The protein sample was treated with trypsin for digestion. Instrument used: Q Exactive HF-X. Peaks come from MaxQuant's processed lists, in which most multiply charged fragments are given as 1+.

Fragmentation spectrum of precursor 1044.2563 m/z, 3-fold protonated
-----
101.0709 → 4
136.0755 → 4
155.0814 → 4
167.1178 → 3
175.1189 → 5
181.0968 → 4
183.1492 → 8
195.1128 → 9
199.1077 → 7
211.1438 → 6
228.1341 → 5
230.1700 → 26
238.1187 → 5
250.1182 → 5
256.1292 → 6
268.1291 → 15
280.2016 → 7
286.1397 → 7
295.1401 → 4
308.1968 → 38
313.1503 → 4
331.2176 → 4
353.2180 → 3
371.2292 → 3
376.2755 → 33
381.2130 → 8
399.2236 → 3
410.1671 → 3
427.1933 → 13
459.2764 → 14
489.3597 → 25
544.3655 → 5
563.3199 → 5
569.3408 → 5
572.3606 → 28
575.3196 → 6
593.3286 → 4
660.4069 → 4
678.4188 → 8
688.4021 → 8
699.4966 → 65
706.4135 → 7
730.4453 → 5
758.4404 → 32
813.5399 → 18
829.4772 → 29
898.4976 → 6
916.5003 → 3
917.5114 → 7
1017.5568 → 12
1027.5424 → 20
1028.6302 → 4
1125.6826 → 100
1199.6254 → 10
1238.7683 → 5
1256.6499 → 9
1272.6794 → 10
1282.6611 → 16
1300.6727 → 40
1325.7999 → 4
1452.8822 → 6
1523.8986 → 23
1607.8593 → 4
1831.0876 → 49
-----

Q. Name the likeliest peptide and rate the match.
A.
  (+229.16)-TQLWASEPGTPPLPTSLPSQNPILK(+229.16): 0.99

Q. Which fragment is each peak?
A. {"1125.68": "y8", "699.50": "y4", "1831.09": "y15", "1300.67": "b10", "308.20": "int. PPL", "376.28": "y1", "758.44": "b4", "829.48": "b5", "572.36": "b3", "230.17": "tag ion", "489.36": "y2", "1523.90": "y12", "1027.54": "b7-H2O", "813.54": "y5", "1282.66": "b10-H2O", "268.13": "int. PTS-H2O", "459.28": "b2", "427.19": "int. PSQN", "1199.63": "b9", "1272.68": "a10", "195.11": "int. PP", "183.15": "int. PL-CO", "199.11": "int. TP", "286.14": "int. PTS", "211.14": "int. PL", "898.50": "b6-H2O", "256.13": "int. PGT", "730.45": "a4", "238.12": "int. PGT-H2O", "1238.77": "y9", "563.32": "int. PGTPPL", "544.37": "a3", "155.08": "int. PG", "593.33": "int. PPLPTS", "1325.80": "y10", "181.10": "int. TP-H2O", "295.14": "int. PSQ-H2O", "331.22": "b1", "313.15": "int. PSQ", "1028.63": "y7", "101.07": "imm(Q)", "1607.86": "b13", "916.50": "b6", "167.12": "int. PP-CO", "399.22": "int. LPTS"}

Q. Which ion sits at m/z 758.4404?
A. The peak at m/z 758.4404 is b4: the first 4 residues (TQLW), charge 1+.

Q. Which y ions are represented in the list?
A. y1, y2, y4, y5, y7, y8, y9, y10, y12 and y15.

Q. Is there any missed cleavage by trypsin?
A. Zero missed sites.